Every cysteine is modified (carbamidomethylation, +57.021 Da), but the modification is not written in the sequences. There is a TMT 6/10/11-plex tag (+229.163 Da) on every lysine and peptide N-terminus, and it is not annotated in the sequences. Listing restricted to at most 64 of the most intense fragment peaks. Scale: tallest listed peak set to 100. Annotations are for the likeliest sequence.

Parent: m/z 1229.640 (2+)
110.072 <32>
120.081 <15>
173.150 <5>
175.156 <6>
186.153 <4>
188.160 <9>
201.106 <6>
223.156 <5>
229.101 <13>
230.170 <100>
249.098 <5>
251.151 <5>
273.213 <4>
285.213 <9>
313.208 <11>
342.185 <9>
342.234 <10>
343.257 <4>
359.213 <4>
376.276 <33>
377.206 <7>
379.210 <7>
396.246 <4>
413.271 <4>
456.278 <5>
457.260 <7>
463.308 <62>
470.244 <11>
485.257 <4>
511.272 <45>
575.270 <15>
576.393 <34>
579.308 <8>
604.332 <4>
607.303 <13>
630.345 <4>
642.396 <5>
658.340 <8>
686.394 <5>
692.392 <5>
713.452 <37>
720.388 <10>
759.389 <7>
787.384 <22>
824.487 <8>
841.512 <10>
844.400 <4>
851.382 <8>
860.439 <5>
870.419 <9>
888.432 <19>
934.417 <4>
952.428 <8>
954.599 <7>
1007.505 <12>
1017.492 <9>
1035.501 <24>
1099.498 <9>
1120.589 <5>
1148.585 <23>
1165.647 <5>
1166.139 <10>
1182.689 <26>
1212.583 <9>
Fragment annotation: 376.276 [y1]; 463.308 [y2]; 576.393 [y3]; 713.452 [y4]; 841.512 [y5]; 954.599 [y6]; 1182.689 [y8]; 377.206 [b1]; 824.487 [y5-NH3]; 575.270 [b3-CH4SO]; 851.382 [b5-CH4SO]; 952.428 [b6-CH4SO]; 1099.498 [b7-CH4SO]; 1212.583 [b8-CH4SO]; 342.185 [LPM internal]; 379.210 [LQH internal]; 470.244 [PMLQ internal]; 607.303 [PMLQH internal]; 720.388 [PMLQHI internal]; 110.072 [imm H]; 120.081 [imm F]; 230.170 [whole tag]
ID: M[Oxidation]M[Oxidation]DFETFLPMLQHISK, near certain
Mods: oxidation on M1 and oxidation on M2 | Theoretical neutral mass: 2457.2512 Da | Cleavages seen: 8 of 15 | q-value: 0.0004 | Protein match: Myosin light chain 3 (Myl3, P09542)

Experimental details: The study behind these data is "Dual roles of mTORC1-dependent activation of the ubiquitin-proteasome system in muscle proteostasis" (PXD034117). Sample source (organism): Mus musculus. Experimental condition: material: skeletal muscle. Protein digestion was performed with trypsin. Run on Q Exactive HF.